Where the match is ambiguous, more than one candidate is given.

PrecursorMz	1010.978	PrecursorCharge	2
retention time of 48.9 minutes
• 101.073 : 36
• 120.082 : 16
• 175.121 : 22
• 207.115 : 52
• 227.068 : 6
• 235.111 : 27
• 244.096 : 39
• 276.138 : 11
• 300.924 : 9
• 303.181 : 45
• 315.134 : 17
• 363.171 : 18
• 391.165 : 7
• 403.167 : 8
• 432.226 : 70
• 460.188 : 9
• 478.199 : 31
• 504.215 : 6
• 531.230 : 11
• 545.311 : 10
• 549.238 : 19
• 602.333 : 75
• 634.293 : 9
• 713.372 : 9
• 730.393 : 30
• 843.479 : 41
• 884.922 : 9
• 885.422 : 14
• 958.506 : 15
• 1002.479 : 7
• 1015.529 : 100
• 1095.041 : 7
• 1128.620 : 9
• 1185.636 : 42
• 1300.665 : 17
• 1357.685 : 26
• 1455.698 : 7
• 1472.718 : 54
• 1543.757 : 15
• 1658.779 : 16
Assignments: 101.073 is Q immonium, 120.082 is F immonium, 175.121 is y1, 207.115 is a2, 235.111 is b2, 244.096 is QD internal, 276.138 is FQ internal, 303.181 is y2, 315.134 is QDA internal, 363.171 is b3, 391.165 is FQD internal, 432.226 is y3, 460.188 is b4-H2O, 478.199 is b4, 531.230 is b5-H2O, 545.311 is y4, 549.238 is b5, 602.333 is y5, 713.372 is y6-NH3, 730.393 is y6, 843.479 is y7, 884.922 is y17-H2O(2+), 885.422 is y17-H2O(2+) iso1, 958.506 is y8, 1015.529 is y9, 1128.620 is y10, 1185.636 is y11, 1300.665 is y12, 1357.685 is y13, 1455.698 is y14-NH3, 1472.718 is y14, 1543.757 is y15, 1658.779 is y16
Top candidate: SFQDAN(+0.98)GDGIGDLQGIEQR
ID confidence: 0.99
Lower-ranked matches: none in contention
Mods: deamidation on N6
Calculated monoisotopic mass: 2019.9134 Da
Matched intensity: 95%
Cleavages seen: 17 of 18
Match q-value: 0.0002
Measured neutral mass: 2019.941 Da
Order not fixed by the main ion series: S1-F2

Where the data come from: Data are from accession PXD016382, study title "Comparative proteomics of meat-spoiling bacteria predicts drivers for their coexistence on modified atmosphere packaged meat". Proteins were proteolysed with trypsin. Fragment spectra were generated by HCD and measured on Q Exactive HF-X.